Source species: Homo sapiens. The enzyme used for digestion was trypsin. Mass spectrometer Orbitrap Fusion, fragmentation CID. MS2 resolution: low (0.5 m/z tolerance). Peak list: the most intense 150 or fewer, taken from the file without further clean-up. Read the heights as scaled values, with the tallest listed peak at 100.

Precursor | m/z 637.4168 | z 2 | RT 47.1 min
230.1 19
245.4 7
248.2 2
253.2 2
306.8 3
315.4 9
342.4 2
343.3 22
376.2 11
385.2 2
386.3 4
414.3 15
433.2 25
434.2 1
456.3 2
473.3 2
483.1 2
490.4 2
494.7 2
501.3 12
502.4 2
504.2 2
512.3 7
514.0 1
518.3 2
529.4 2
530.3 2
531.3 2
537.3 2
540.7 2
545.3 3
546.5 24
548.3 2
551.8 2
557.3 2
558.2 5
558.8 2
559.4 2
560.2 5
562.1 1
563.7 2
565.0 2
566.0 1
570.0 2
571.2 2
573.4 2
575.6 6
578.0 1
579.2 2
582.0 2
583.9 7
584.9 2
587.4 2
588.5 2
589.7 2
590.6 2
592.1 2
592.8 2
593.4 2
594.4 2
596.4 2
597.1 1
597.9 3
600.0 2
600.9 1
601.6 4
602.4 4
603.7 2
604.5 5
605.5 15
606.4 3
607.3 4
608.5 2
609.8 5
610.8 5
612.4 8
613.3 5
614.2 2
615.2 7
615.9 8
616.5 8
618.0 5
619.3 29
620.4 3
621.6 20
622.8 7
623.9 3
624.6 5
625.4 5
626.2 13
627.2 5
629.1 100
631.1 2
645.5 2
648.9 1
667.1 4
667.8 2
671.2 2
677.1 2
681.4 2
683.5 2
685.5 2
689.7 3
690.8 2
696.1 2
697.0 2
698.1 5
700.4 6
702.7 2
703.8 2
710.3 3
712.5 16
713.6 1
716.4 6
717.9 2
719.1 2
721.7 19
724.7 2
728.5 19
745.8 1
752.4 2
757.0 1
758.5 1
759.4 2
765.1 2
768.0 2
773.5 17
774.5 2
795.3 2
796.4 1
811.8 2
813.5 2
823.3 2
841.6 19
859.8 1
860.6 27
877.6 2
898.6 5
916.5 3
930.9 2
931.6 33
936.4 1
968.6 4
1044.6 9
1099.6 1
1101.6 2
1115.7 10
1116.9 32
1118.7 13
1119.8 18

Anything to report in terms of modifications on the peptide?
Yes: a TMT 6/10/11-plex tag on the N-terminus, acetylation on K5 and a TMT 6/10/11-plex tag on K8.

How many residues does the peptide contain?
A total of 8 residues.

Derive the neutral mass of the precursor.
Multiplying (m/z − 1.00728) by 2 gives a neutral mass of 1272.819 Da.

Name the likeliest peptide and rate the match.
(tmt)-LASGK(ac)LGK(tmt)
Confidence: 99%
Other possibilities: none in contention

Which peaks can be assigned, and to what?
y1 376.2
y2 433.2
y3 546.5
y4 716.4
y5 773.5
y6 860.6
y7 931.6
b1 343.3
b2 414.3
b3 501.3
b5 728.5
b6 841.6
b7 898.6
a1 315.4
a2 386.3
y2 M+1 434.2
b3 M+1 502.4
y5 M+1 774.5

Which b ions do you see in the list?
b1, b2, b3, b5, b6 and b7.